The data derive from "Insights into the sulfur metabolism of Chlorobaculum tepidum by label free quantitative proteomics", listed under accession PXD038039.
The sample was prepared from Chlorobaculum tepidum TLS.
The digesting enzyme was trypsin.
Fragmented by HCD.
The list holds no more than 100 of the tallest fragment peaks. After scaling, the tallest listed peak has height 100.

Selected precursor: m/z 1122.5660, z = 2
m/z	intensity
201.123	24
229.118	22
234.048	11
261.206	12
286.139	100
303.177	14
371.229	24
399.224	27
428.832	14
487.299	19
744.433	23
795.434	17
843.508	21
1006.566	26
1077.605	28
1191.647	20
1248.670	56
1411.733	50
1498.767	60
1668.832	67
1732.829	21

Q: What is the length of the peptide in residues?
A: Number of residues: 22.

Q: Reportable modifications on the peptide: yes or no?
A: Modified: yes (oxidation on M7).

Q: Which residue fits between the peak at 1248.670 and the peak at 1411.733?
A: Observed 163.063, residue mass 163.063, matched to tyrosine (Y).

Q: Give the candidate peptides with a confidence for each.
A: DLGLISM(+15.99)SYGNAYVASVALGAR
Confidence in the match: 0.99

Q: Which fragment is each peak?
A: y3 at 303.177, y5 at 487.299, y8 at 744.433, y9 at 843.508, y10 at 1006.566, y11 at 1077.605, y12 at 1191.647, y13 at 1248.670, y14 at 1411.733, y15 at 1498.767, y17 at 1732.829, b2 at 229.118, b3 at 286.139, b4 at 399.224, y17-CH4SO at 1668.832, a2 at 201.123, a4 at 371.229

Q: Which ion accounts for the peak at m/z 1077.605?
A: m/z 1077.605 is due to y11, that is, the last 11 residues (AYVASVALGAR), charge 1+.